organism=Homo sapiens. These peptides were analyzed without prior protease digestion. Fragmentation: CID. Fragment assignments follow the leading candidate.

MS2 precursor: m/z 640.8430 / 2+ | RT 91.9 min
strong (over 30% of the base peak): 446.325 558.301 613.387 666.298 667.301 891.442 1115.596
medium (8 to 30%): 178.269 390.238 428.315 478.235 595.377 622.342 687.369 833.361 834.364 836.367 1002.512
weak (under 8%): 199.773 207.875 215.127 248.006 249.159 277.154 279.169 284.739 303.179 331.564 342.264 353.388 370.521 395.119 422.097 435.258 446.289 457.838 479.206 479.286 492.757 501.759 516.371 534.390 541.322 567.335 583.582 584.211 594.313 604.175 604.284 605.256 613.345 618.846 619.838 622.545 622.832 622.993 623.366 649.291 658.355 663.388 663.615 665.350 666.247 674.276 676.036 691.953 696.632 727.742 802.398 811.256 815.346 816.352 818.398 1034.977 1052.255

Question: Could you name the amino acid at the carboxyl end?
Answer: F, phenylalanine.

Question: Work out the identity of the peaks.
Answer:
  249.159 a2
  277.154 b2
  279.169 y2
  390.238 b3
  479.286 y4
  594.313 y5
  665.350 y6
  687.369 b6
  802.398 b7
  891.442 y8
  1002.512 b9
  1115.596 b10

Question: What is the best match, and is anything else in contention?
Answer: IYLPEADSILF (0.99)

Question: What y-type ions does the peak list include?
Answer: y2, y4, y5, y6 and y8.

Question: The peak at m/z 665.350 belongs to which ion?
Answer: The signal at m/z 665.350 is annotated y6: the last 6 residues (ADSILF), charge 1+.

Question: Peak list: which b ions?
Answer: b2, b3, b6, b7, b9 and b10.